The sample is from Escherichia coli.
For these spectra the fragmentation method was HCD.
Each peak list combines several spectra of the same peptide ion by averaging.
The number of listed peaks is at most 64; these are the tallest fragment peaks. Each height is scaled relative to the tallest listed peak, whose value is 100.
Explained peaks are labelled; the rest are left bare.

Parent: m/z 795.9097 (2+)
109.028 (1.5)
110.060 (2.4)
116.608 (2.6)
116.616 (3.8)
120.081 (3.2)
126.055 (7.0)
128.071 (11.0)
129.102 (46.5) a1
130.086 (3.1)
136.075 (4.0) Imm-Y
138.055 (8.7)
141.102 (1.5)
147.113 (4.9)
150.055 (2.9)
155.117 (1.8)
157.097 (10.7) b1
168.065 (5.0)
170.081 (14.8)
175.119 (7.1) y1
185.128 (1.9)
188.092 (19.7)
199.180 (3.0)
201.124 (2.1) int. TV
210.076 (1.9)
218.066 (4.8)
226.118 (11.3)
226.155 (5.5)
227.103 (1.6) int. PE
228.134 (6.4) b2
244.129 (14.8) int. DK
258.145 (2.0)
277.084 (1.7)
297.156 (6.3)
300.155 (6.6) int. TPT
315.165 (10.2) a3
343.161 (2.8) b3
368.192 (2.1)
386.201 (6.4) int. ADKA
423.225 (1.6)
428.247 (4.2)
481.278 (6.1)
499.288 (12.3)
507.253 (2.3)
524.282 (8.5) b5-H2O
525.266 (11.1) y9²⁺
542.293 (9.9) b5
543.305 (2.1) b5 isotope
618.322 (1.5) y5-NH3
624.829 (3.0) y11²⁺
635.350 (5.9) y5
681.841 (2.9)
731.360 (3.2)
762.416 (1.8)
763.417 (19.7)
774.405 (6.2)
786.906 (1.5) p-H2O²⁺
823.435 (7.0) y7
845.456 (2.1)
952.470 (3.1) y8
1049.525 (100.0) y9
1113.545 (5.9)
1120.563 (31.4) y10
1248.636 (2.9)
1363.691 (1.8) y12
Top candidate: (+43.01)-LADKAPESTPTVYR (prob. 0.99)
Chemical formula: C69H111N19O24 | Monoisotopic mass: 1589.8049 Da | Share of listed intensity explained: 60% | Protein: Thymidine phosphorylase (deoA, P07650) | Protein's organism: Escherichia coli